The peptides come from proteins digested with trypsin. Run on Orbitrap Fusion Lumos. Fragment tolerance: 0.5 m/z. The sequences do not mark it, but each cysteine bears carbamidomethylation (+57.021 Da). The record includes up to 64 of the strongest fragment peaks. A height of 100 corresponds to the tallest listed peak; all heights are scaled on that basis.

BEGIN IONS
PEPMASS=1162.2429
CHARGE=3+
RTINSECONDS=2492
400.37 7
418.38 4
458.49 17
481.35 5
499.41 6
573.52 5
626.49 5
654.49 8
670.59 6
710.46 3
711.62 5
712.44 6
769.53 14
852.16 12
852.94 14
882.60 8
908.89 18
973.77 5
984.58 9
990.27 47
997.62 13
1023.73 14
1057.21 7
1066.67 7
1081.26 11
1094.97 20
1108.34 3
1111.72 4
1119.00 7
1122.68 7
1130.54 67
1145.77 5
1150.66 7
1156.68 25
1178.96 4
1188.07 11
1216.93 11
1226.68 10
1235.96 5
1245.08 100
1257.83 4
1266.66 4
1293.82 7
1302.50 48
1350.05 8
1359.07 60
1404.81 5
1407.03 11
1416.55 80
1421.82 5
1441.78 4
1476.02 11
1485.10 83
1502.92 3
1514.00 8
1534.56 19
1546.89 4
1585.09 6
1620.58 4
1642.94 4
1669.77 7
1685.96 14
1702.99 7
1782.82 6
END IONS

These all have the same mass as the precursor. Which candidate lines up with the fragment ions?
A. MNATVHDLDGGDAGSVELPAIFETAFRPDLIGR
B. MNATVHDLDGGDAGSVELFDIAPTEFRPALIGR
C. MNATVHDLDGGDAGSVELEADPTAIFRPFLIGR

A, namely MNATVHDLDGGDAGSVELPAIFETAFRPDLIGR.

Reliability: 99%
Peak identities:
400.37 b4-H2O
418.38 b4
458.49 y4
573.52 y5
626.49 a6
654.49 b6
670.59 y6
769.53 b7
852.16 y15(2+)
882.60 b8
908.89 y16(2+)
973.77 y8
990.27 y28(3+)
997.62 b9
1094.97 y20(2+)
1111.72 b11
1130.54 y21(2+)
1145.77 y10
1156.68 precursor-H2O(3+)
1178.96 y22-H2O(2+)
1188.07 y22(2+)
1226.68 b12
1235.96 y24-H2O(2+)
1245.08 y24(2+)
1257.83 y11-NH3
1302.50 y25(2+)
1350.05 y26-H2O(2+)
1359.07 y26(2+)
1404.81 y12-NH3
1416.55 y27(2+)
1421.82 y12
1441.78 b15
1476.02 y28-H2O(2+)
1485.10 y28(2+)
1534.56 y29(2+)
1585.09 y30(2+)
1620.58 y31(2+)
1669.77 b17
1685.96 y15-NH3
1702.99 y15
1782.82 b18